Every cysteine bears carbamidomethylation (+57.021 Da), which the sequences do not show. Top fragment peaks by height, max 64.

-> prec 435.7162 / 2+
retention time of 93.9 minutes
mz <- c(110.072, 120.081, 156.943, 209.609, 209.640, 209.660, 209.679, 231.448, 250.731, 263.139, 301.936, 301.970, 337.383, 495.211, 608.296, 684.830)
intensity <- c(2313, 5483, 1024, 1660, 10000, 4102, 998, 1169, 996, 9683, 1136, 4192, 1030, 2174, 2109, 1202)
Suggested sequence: VYIGCMK, 60% or VYLGCMK, 30%
The I/L forms fit the peaks equally well.
Annotation, taking the likeliest candidate: [(263.139, "b2"), (495.211, "y4"), (608.296, "y5")]

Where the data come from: Organism of origin: Arabidopsis thaliana. Peptides were generated by digestion with trypsin. The fragmentation method was HCD, and the measurements were made on Q Exactive HF.